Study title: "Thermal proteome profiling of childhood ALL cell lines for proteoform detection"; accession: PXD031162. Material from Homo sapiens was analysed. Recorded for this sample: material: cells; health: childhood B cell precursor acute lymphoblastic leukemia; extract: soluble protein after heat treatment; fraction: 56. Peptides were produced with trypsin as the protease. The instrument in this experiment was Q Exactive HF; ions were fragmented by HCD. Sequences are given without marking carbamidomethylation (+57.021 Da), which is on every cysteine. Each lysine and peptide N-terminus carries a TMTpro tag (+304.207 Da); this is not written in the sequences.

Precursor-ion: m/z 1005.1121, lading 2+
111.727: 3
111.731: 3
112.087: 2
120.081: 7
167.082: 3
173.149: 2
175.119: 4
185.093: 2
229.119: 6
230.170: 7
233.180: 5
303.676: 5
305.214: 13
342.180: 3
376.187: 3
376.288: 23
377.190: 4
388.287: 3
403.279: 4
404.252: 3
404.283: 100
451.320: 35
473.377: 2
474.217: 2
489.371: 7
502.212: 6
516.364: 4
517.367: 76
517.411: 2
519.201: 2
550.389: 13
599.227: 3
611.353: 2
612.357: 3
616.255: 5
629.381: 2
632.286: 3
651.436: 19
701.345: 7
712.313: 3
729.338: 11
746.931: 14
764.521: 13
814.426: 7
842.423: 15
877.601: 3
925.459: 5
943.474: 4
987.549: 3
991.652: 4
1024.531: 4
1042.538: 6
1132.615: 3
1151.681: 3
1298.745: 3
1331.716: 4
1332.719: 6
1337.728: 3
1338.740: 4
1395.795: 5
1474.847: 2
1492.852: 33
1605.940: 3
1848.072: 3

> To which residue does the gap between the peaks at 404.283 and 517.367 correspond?
That is a gap of 113.084, so it matches leucine or isoleucine (L/I) (residue mass 113.084).

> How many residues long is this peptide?
The peptide has 12 residues.

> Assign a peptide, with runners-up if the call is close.
* VIPPFCNLLTVK (0.99)

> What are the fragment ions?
[(120.081, "immonium F"), (305.214, "cleaved tag"), (342.180, "PPF internal"), (376.288, "a(1)"), (404.283, "b(1)"), (451.320, "y(1)"), (489.371, "a(2)"), (502.212, "PPFC internal"), (517.367, "b(2)"), (519.201, "PFCN internal"), (550.389, "y(2)"), (616.255, "PPFCN internal"), (632.286, "PFCNL internal"), (651.436, "y(3)"), (729.338, "PPFCNL internal"), (746.931, "y(10)^2"), (764.521, "y(4)"), (877.601, "y(5)"), (991.652, "y(6)"), (1132.615, "b(7)"), (1151.681, "y(7)"), (1298.745, "y(8)"), (1395.795, "y(9)"), (1474.847, "y(10)-H2O"), (1492.852, "y(10)"), (1605.940, "y(11)")]

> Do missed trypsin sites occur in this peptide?
Missed cleavages: none.

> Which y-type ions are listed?
y1, y2, y3, y4, y5, y6, y7, y8, y9, y10 and y11.

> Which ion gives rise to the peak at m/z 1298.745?
It is y(8) at m/z 1298.745: the last 8 residues (FCNLLTVK), charge 1+.